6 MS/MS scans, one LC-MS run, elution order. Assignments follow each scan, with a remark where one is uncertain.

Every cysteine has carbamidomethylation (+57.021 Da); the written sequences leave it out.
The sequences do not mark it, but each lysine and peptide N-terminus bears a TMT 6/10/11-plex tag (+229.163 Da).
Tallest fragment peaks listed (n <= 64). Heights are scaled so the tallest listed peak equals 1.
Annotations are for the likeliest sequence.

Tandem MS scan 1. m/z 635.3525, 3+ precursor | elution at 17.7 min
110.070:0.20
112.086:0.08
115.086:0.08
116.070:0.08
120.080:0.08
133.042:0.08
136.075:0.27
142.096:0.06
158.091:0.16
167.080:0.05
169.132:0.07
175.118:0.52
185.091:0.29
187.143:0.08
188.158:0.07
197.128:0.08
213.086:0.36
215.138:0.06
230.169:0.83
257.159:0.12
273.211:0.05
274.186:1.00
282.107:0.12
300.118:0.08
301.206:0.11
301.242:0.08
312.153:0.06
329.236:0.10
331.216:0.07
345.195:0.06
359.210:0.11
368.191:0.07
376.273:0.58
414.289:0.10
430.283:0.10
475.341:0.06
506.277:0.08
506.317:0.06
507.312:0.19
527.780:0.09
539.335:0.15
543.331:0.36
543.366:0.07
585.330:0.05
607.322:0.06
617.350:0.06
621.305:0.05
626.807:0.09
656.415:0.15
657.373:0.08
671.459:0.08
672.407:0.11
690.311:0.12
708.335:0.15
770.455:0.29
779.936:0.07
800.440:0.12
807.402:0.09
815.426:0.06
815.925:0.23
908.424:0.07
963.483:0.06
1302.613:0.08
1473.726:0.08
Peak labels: Imm-Y = 136.075, intact tag = 230.169, a1 = 273.211, internal PDS-H2O = 282.107, internal PDS = 300.118, b1 = 301.206, y1 = 376.273, b2 = 414.289, y2 = 539.335, b3 = 543.331, b4 = 656.415, b5 = 770.455, y11-NH3 = 1473.726
Candidates:
1. AIEINPDSAQPYK	80%
2. none of these	20%

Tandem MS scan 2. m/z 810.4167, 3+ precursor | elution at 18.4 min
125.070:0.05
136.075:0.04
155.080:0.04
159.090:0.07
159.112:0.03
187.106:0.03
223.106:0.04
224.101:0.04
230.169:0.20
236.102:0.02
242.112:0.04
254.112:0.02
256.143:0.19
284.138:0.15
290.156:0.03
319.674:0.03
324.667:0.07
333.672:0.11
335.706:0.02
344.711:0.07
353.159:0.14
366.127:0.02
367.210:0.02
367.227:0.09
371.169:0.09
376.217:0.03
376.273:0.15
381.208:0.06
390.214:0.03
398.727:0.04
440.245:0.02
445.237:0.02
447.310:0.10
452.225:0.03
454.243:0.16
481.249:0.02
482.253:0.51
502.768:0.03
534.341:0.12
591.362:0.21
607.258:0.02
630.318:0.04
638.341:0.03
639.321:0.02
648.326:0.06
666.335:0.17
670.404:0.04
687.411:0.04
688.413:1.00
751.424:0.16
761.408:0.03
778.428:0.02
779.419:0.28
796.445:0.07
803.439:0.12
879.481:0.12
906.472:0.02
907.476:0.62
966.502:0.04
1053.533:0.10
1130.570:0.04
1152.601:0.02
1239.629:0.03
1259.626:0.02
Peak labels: Imm-Y = 136.075, internal PG = 155.080, Imm-W = 159.090, internal SV-CO = 159.112, internal SV = 187.106, internal PGS-H2O = 224.101, intact tag = 230.169, internal PGS = 242.112, internal PW-CO = 256.143, internal PW = 284.138, b3++ = 290.156, b4-H2O++ = 324.667, b4++ = 333.672, y5-H2O++ = 335.706, y5++ = 344.711, internal PWS-H2O = 353.159, internal SYD = 366.127, b1 = 367.227, internal PWS = 371.169, y1 = 376.273, b5-H2O++ = 381.208, b5++ = 390.214, b6-H2O++ = 445.237, y2 = 447.310, b6++ = 454.243, b2 = 482.253, b7++ = 502.768, y3 = 534.341, y4 = 591.362, b9-H2O++ = 630.318, a4 = 638.341, b9++ = 639.321, b4-H2O = 648.326, b4 = 666.335, y5-H2O = 670.404, y5 = 688.413, a5 = 751.424, b5-H2O = 761.408, b5 = 779.419, y6 = 803.439, a6 = 879.481, b6 = 907.476, y7 = 966.502, y8 = 1053.533, y9 = 1152.601, y10 = 1239.629, b9-H2O = 1259.626
Candidates:
1. HDPSLQPWSVSYDPGSAK	99%
Theoretical neutral mass: 2428.2429 Da
Precursor error: -6.0 ppm
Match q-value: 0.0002
Order not shown by the fragments: none

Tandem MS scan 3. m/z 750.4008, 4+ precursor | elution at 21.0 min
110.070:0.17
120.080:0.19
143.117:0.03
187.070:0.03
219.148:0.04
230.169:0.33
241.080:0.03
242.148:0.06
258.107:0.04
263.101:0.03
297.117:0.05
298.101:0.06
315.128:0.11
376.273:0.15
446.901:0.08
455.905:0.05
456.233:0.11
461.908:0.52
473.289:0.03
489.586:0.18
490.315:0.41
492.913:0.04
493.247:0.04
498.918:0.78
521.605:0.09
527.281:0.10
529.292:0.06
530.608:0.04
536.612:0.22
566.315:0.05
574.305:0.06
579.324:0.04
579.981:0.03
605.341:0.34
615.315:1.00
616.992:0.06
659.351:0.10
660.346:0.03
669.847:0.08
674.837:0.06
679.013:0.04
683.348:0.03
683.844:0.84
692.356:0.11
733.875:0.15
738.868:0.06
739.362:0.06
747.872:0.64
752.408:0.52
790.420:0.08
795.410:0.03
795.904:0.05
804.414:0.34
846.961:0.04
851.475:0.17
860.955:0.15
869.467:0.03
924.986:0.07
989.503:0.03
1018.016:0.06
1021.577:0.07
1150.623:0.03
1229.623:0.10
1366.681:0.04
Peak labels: Imm-H = 110.070, Imm-F = 120.080, internal EG = 187.070, intact tag = 230.169, internal QL = 242.148, internal QE = 258.107, internal FD = 263.101, internal QEG-H2O = 297.117, internal QEG = 315.128, y1 = 376.273, b10+++ = 456.233, y2-NH3 = 473.289, y2 = 490.315, b11+++ = 498.918, b7++ = 529.292, b12+++ = 536.612, b13+++ = 574.305, y3 = 605.341, b9++ = 615.315, b14+++ = 616.992, b4 = 659.351, b10-H2O++ = 674.837, b16+++ = 679.013, b10++ = 683.844, b11-H2O++ = 738.868, b11-NH3++ = 739.362, b11++ = 747.872, y4 = 752.408, b12-H2O++ = 795.410, b12-NH3++ = 795.904, b12++ = 804.414, y5 = 851.475, b13++ = 860.955, b14++ = 924.986, b15++ = 989.503, b16++ = 1018.016, y7 = 1021.577, y8 = 1150.623, b9 = 1229.623, b10 = 1366.681
Candidates:
1. SNIDRLEGDHQLLQEGLVFDNK	99%
Theoretical neutral mass: 2997.5925 Da
Precursor error: -6.1 ppm
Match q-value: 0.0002
Order not shown by the fragments: S1-D4, R5-E7, G8-D9

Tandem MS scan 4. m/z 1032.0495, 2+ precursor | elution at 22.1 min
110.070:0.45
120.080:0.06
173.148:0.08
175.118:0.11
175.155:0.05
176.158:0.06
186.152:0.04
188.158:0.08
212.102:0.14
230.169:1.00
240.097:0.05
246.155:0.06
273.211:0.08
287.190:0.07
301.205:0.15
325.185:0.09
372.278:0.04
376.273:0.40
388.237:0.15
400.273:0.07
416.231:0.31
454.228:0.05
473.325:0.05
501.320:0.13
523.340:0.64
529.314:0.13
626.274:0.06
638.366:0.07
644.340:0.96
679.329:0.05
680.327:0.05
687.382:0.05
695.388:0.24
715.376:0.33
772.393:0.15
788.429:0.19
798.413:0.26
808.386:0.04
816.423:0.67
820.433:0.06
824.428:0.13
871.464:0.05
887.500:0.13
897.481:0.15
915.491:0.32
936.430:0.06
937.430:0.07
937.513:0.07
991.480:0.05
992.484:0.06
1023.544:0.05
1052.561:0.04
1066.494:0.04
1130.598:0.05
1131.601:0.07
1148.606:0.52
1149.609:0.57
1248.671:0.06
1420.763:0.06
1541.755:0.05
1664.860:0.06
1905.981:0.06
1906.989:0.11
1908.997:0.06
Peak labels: Imm-F = 120.080, internal PN = 212.102, intact tag = 230.169, b1 = 287.190, internal PNL = 325.185, y1 = 376.273, a2 = 388.237, b2 = 416.231, internal PNLE = 454.228, a3 = 501.320, y2 = 523.340, b3 = 529.314, internal PNLEGD = 626.274, y3 = 638.366, b4 = 644.340, a5 = 687.382, y4 = 695.388, b5 = 715.376, a6 = 788.429, b6-H2O = 798.413, b6 = 816.423, y5 = 824.428, a7 = 887.500, b7-H2O = 897.481, b7 = 915.491, y6 = 937.513, parent-NH3++ = 1023.544, y8-H2O = 1130.598, y8-H2O isotope = 1131.601, y8 = 1148.606, y8 isotope = 1149.609
Candidates:
1. GELDATVPNLEGDFK	99%
Theoretical neutral mass: 2062.0988 Da
Precursor error: -7.0 ppm
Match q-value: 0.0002
Order not shown by the fragments: P8-N9

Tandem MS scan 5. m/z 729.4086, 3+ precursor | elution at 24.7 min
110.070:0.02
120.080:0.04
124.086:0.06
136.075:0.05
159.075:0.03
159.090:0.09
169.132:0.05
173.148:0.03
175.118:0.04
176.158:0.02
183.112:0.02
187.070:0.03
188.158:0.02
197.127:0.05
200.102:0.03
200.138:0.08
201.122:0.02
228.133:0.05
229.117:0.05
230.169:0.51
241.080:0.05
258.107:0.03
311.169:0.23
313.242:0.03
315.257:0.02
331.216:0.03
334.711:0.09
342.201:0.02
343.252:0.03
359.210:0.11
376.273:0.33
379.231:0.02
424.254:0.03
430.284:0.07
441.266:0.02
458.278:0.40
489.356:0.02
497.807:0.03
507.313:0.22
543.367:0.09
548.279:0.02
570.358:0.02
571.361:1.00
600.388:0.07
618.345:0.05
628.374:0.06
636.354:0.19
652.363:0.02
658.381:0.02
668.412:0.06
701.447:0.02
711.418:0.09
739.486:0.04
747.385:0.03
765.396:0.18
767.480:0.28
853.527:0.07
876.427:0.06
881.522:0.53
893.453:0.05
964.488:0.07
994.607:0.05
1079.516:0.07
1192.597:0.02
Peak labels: internal DA-CO = 159.075, internal PV-CO = 169.132, internal DA = 187.070, internal PV = 197.127, internal AQ = 200.102, internal NI-CO = 200.138, internal LD-CO = 201.122, internal NI = 228.133, internal LD = 229.117, intact tag = 230.169, internal QE = 258.107, internal PVN = 311.169, a1 = 331.216, internal ILD = 342.201, b1 = 359.210, y1 = 376.273, internal IPVN = 424.254, a2 = 430.284, b2 = 458.278, y2 = 507.313, a3 = 543.367, b3 = 571.361, y3-H2O = 618.345, y3 = 636.354, internal PVNILD = 652.363, b4 = 668.412, a5 = 739.486, y4-H2O = 747.385, y4 = 765.396, b5 = 767.480, a6 = 853.527, y5-NH3 = 876.427, b6 = 881.522, y5 = 893.453, y6 = 964.488, b7 = 994.607, y7 = 1079.516, y8 = 1192.597
Candidates:
1. EVIPVNILDAQEEMK	90%
Theoretical neutral mass: 2185.2070 Da
Precursor error: -1.4 ppm
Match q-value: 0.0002
Order not shown by the fragments: none

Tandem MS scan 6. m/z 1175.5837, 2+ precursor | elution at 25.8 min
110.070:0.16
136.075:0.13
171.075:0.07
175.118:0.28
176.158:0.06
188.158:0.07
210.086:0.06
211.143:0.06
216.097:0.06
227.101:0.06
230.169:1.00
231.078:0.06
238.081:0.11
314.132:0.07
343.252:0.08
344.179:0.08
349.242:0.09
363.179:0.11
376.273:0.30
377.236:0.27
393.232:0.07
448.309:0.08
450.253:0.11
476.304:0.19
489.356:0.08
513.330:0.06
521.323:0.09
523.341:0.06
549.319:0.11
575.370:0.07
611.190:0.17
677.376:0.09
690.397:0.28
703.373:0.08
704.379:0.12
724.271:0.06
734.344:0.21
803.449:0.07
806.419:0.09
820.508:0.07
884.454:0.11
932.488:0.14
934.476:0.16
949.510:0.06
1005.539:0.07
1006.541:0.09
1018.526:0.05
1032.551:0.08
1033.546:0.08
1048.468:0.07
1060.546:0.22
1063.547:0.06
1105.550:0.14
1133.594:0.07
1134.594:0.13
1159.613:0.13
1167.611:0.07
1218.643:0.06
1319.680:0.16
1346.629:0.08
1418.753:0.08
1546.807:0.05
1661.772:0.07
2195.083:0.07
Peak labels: y1 = 175.118, intact tag = 230.169, internal PTD = 314.132, a1 = 349.242, y3 = 363.179, b1 = 377.236, a2 = 448.309, b2 = 476.304, b3 = 575.370, b4 = 690.397, y6 = 734.344, b7 = 1005.539, b7 isotope = 1006.541, b8 = 1133.594
Candidates:
1. FVVDLSDQVAPTDIEEGMR	99%
Theoretical neutral mass: 2349.1725 Da
Precursor error: -8.4 ppm
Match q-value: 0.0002
Order not shown by the fragments: L5-D7, V9-D13, I14-E16, G17-M18

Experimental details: Digestion protease: trypsin. Frag. method: HCD.